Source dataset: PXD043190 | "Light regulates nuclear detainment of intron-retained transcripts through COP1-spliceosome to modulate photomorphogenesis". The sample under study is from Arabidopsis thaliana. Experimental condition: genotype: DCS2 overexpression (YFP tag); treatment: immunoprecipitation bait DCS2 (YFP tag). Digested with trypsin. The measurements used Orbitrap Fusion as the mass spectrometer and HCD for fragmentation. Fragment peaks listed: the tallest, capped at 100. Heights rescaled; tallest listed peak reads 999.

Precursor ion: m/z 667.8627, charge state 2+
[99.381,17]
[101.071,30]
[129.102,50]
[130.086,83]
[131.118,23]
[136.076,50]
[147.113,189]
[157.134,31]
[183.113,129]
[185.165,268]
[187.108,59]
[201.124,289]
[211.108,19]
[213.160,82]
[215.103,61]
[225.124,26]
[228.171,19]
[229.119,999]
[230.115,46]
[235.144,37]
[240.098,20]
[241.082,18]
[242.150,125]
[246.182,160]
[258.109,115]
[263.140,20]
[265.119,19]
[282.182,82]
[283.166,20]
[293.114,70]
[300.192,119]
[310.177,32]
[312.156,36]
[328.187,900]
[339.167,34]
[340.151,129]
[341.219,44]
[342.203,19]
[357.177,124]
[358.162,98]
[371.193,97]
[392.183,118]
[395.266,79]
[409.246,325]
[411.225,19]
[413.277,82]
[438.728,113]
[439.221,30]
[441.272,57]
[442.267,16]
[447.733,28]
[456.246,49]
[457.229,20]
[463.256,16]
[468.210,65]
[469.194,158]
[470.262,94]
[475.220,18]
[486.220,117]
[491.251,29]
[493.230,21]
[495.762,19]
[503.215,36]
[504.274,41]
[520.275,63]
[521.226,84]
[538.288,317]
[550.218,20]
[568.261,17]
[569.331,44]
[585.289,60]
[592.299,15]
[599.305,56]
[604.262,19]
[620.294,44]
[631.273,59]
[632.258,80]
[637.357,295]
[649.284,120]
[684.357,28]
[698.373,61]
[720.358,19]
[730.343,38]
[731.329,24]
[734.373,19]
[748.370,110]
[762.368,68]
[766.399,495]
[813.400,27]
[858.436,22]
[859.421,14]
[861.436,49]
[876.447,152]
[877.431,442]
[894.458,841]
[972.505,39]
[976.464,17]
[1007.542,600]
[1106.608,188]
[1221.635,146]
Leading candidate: LDVIQEVEYVK, firm, 99%
PTMs: none
Theoretical neutral mass: 1333.7129 Da
Explained intensity: 84%
Order taken from the database: none
Peak labels: 101.071 immonium Q, 129.102 y1-H2O, 130.086 y1-NH3, 136.076 immonium Y, 147.113 y1, 185.165 int(VI-CO), 187.108 int(DV-CO), 201.124 a2, 211.108 b2-H2O, 213.160 int(VI), 215.103 int(DV), 228.171 y2-H2O, 229.119 b2, 230.115 int(QE-CO), 235.144 int(YV-CO), 240.098 int(QE-H2O), 242.150 int(IQ), 246.182 y2, 258.109 int(QE), 263.140 int(YV), 265.119 int(EY-CO), 293.114 int(EY), 300.192 a3, 310.177 b3-H2O, 328.187 b3, 339.167 int(QEV-H2O), 340.151 int(EVE-H2O), 341.219 int(VIQ), 357.177 int(QEV), 358.162 int(EVE), 371.193 int(IQE), 392.183 int(VEY), 409.246 y3, 413.277 a4, 438.728 y7-H2O^2+, 439.221 y7-NH3^2+, 441.272 b4, 447.733 y7^2+, 456.246 int(DVIQ), 470.262 int(VIQE), 486.220 int(QEVE), 491.251 int(VEYV), 495.762 y8-NH3^2+, 504.274 y8^2+, 520.275 y4-H2O, 521.226 int(EVEY), 538.288 y4, 569.331 b5, 637.357 y5, 698.373 b6, 766.399 y6, 876.447 y7-H2O, 877.431 y7-NH3, 894.458 y7, 1007.542 y8, 1106.608 y9, 1221.635 y10